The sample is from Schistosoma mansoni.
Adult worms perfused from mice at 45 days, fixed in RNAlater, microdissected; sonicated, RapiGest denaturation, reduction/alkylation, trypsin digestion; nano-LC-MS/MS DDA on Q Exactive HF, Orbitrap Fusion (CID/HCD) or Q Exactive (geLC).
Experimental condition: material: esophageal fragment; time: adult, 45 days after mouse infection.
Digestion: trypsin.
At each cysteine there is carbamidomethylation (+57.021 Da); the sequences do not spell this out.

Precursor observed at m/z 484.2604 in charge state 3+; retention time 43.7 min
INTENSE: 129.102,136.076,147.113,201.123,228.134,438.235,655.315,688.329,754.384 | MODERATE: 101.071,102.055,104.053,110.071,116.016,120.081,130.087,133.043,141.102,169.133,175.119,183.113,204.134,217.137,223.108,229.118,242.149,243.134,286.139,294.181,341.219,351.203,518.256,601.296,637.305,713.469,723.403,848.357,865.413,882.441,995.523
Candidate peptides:
1. DLGAVLQVHAENGK | 99%
PTMs: none; Calculated monoisotopic mass: 1449.7576 Da; Precursor mass error: +1.2 ppm; Explained intensity: 61%; From protein: dihydropyrimidinase (G4VES1); Residues: 196-209; Protein's organism: Schistosoma mansoni; Precursor neutral mass: 1449.759 Da; Order not shown by the fragments: D1-L2, A4-V5, A10-N12
Identified fragments: 101.071 Q immonium, 102.055 E immonium, 110.071 H immonium, 129.102 y1-H2O, 130.087 y1-NH3, 147.113 y1, 201.123 a2, 204.134 y2, 228.134 internal-QV, 229.118 b2, 242.149 internal-LQ, 286.139 b3, 341.219 internal-VLQ, 438.235 b5-H2O, 518.256 y5, 637.305 y6-H2O, 655.315 y6, 754.384 y7, 865.413 y8-NH3, 882.441 y8, 995.523 y9